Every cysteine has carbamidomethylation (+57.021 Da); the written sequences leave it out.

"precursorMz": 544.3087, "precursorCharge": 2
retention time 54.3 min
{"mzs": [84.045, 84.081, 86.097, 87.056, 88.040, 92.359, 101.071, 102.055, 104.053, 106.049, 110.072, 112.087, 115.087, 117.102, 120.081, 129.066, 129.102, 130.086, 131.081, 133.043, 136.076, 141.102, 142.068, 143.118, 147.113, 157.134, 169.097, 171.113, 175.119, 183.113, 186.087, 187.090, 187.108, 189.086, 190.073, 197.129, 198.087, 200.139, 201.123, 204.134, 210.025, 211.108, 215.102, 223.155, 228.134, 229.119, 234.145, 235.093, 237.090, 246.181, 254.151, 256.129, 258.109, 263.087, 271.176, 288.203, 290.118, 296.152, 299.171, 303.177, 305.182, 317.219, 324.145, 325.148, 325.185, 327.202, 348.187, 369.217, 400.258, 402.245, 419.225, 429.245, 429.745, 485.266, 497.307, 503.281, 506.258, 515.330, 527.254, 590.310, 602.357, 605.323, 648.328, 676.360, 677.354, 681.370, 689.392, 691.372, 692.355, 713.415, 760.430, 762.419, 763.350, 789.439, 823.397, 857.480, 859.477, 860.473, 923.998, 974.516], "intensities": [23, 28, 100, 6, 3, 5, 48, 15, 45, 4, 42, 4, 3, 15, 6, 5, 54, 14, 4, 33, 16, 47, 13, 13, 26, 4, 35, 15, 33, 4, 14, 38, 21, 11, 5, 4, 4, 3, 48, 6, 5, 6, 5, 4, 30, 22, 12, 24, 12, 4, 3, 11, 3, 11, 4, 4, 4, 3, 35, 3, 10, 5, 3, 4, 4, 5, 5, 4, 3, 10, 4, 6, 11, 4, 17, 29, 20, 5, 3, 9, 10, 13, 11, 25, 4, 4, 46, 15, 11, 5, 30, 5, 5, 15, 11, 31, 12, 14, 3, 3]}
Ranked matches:
1. LGQLAVSNASK (0.99)
Mods: none; Formula: C46H82N14O16; Theoretical neutral mass: 1086.6033 Da; Explained intensity: 32%; Cleavages seen: 10 of 10
Fragment annotation:
147.113	y1+
234.145	y2+
305.182	y3+
419.225	y4+
506.258	y5+
605.323	y6+
676.360	y7+
789.439	y8+
974.516	y10+
171.113	b2+
299.171	b3+
129.102	y1-H2O+
130.086	y1-NH3+
143.118	a2+
271.176	a3+
84.045	imm Q-NH3
84.081	imm K-NH3
86.097	imm L/I
87.056	imm N
101.071	imm Q
Apparently also in the isolation window: VEPASSIVQR (2+), giving y1+ 175.119, b2+ 229.119, y2+ 303.177, y3+ 402.245, y4+ 515.330, y6+ 689.392, y7+ 760.430, y8+ 857.480

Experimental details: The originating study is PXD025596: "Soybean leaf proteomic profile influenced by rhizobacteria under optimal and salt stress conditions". Sample species: Glycine max. The peptides result from digestion with trypsin. The spectra were recorded on Q Exactive HF.